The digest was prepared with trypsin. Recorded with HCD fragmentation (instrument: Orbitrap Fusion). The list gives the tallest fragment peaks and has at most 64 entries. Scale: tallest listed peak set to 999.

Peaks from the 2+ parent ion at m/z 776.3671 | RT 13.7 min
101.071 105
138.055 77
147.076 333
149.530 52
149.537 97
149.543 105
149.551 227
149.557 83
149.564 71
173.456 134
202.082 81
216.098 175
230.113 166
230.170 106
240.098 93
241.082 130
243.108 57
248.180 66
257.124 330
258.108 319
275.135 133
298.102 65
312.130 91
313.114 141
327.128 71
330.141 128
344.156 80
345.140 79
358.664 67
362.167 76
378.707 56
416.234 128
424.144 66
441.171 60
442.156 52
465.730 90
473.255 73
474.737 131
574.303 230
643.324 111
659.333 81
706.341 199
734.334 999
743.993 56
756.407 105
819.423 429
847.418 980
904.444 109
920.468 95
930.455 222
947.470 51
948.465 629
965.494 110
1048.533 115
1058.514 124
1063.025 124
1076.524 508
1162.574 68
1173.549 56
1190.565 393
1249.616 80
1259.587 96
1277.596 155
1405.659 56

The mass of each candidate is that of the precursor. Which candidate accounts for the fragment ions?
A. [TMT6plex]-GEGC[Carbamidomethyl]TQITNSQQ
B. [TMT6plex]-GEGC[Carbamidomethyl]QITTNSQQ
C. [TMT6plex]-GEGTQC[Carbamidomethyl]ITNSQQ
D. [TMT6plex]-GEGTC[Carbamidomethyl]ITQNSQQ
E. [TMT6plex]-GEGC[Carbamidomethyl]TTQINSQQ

The peptide is [TMT6plex]-GEGTC[Carbamidomethyl]ITQNSQQ (D). Ion matches (b and y): 10 for A, 9 for B, 10 for C, 13 for D and 10 for E.

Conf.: confident, 99%
Assignments: 101.071 -> Imm-Q, 147.076 -> y1, 202.082 -> int NS, 216.098 -> int SQ, 230.113 -> int TQ, 230.170 -> intact tag, 243.108 -> int QN, 257.124 -> y2-18, 258.108 -> y2-17, 275.135 -> y2, 312.130 -> int QNS-18, 330.141 -> int QNS, 344.156 -> y3-18, 345.140 -> y3-17, 362.167 -> y3, 416.234 -> b2, 473.255 -> b3, 574.303 -> b4, 706.341 -> a5, 734.334 -> b5, 819.423 -> a6, 847.418 -> b6, 920.468 -> a7, 930.455 -> b7-18, 948.465 -> b7, 1048.533 -> a8, 1058.514 -> b8-18, 1076.524 -> b8, 1162.574 -> a9, 1173.549 -> b9-17, 1190.565 -> b9, 1259.587 -> b10-18, 1277.596 -> b10, 1405.659 -> b11